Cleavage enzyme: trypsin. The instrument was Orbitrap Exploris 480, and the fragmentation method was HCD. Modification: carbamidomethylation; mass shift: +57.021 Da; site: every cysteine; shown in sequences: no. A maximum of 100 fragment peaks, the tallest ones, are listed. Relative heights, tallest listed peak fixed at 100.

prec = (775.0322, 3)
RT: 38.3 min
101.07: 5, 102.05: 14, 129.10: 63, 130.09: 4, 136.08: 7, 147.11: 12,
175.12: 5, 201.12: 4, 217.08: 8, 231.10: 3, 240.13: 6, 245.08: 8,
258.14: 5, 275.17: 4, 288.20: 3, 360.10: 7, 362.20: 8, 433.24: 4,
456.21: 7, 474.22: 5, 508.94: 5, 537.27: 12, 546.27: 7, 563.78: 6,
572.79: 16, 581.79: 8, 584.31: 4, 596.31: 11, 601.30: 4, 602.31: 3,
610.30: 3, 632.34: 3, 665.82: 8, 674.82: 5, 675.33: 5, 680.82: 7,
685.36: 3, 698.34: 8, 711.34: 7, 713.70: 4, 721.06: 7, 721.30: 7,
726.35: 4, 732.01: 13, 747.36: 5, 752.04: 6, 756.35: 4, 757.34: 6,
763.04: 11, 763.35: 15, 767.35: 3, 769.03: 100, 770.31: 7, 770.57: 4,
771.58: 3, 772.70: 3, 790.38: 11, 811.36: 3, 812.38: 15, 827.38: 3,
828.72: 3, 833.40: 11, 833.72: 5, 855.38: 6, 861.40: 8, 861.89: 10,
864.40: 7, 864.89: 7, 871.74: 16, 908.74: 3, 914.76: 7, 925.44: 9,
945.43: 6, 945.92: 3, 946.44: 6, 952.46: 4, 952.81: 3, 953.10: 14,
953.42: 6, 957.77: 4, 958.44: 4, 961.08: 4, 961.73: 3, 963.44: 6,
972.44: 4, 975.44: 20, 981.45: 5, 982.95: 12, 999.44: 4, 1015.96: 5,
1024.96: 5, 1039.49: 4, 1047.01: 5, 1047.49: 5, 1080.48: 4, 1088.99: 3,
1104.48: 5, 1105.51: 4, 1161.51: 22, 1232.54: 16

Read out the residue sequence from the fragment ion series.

The precursor at m/z 775.0322, charge 3+, has a neutral mass of 2322.075 Da.

From a start of water plus a proton (19.018), the y ions read from the C-terminal end:
y1 147.11: +128.09 = K
y2 275.17: +128.06 = Q
y3 362.20: +87.03 = S
y4 433.24: +71.04 = A
y5 596.31: +163.07 = Y
y6 711.34: +115.03 = D
y7 812.38: +101.04 = T
y8 975.44: +163.06 = Y
y9 1104.48: +129.04 = E
y10 1161.51: +57.03 = G
y11 1232.54: +71.03 = A
Last y ion to MH+: 1090.54 = a stretch of undetermined residues

b series, read from the N-terminus, beginning at a proton (1.007):
b2 231.10: +230.09 = a gap, perhaps E + T, or M + V
b4 474.22: +243.12 = a gap, perhaps D + K, or G + W, or R + S
b5 602.31: +128.09 = K
b? 963.44: +361.13 = a stretch of undetermined residues

Across the two ladders, b 963.44 to the complement of y 1232.54: 128.11 = K

These steps get as far as (230.09 Da)(243.12 Da)K(361.13 Da)KAGEYTDYASQK, leaving the gaps open.

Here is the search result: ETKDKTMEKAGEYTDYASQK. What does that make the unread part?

ET weighs 230.090, for the gap of 230.09.
KD weighs 243.122, for the gap of 243.12.
TME weighs 361.131, for the gap of 361.13.
Peptide mass: 2322.069 Da (calculated).

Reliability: very strong
Marked peaks: 101.07 is Imm-Q, 102.05 is a1, 129.10 is y1-H2O, 130.09 is y1-NH3, 136.08 is Imm-Y, 147.11 is y1, 217.08 is int. TD, 231.10 is b2, 258.14 is y2-NH3, 275.17 is y2, 362.20 is y3, 433.24 is y4, 456.21 is b4-H2O, 474.22 is b4, 537.27 is b9-H2O++, 546.27 is b9++, 572.79 is b10-H2O++, 581.79 is b10++, 584.31 is b5-H2O, 596.31 is y5, 601.30 is b11-H2O++, 602.31 is b5, 610.30 is b11++, 665.82 is b12-H2O++, 674.82 is b12++, 675.33 is b12++ M+1, 680.82 is y12++, 685.36 is b6-H2O, 698.34 is y18+++, 711.34 is y6, 732.01 is y19+++, 747.36 is b13-H2O++, 756.35 is b13++, 769.03 is p-H2O+++, 812.38 is y7, 855.38 is b15-H2O++, 861.40 is y15++, 864.40 is b15++, 925.44 is y16++, 945.43 is b8-H2O, 945.92 is b16++, 946.44 is b8-H2O M+1, 963.44 is b8, 972.44 is b17-H2O++, 975.44 is y8, 981.45 is b17++, 982.95 is y17++, 1015.96 is b18-H2O++, 1024.96 is b18++, 1047.01 is y18++, 1080.48 is b19-NH3++, 1088.99 is b19++, 1104.48 is y9, 1161.51 is y10, 1232.54 is y11